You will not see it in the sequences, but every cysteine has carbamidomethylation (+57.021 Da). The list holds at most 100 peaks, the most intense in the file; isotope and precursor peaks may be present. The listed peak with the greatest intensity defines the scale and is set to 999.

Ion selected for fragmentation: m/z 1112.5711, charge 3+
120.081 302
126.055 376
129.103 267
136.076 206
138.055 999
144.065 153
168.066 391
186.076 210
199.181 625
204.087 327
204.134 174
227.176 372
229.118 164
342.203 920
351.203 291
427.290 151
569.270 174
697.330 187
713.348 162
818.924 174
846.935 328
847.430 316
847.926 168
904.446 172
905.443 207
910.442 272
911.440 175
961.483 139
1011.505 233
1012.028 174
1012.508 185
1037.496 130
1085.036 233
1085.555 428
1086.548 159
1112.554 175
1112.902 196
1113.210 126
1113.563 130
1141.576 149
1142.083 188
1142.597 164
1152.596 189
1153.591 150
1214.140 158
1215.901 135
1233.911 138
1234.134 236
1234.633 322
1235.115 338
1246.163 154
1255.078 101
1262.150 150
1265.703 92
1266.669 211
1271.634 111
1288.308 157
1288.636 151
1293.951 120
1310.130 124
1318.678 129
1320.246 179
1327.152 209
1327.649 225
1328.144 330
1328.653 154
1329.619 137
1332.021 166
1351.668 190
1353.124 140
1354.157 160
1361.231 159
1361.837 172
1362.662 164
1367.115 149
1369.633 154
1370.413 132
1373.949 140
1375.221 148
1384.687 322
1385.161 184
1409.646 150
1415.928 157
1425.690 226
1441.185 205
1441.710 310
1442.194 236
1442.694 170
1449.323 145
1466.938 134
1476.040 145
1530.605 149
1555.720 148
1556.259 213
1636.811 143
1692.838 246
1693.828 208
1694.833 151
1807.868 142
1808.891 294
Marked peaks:
1152.596,y10
1265.703,y11
1425.690,y12
713.348,y12 2+
1692.838,y15
846.935,y15 2+
1807.868,y16
904.446,y16 2+
1011.505,y18 2+
1085.036,y19 2+
1141.576,y20 2+
1234.134,y22 2+
1327.152,y24 2+
1441.185,y26 2+
227.176,b2
342.203,b3
1037.496,b10-NH3
1318.678,b24-H2O 2+
1362.662,b25-NH3 2+
199.181,a2
1112.554,p 3+
120.081,immonium F
847.430,y15 2+ iso1
847.926,y15 2+ iso2
1142.083,y20 2+ iso1
1153.591,y10 iso1
1234.633,y22 2+ iso1
1327.649,y24 2+ iso1
1328.144,y24 2+ iso2
1328.653,y24 2+ iso3
1693.828,y15 iso1
1694.833,y15 iso2
Possible peptides:
1. LIDLNNGEGQIFTIDGPLCLKNVQ[+0.9840]SMFGKL (prob. 0.45)
2. LIDLNNGEGQIFTIDGPLCLKN[+0.9840]VQSMFGKL (prob. 0.45)
Protein: Integrator complex subunit 14 (INTS14, Q96SY0); Residues: 175-204; Taxon: Homo sapiens

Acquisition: Sample species: Homo sapiens. Fragmentation: HCD.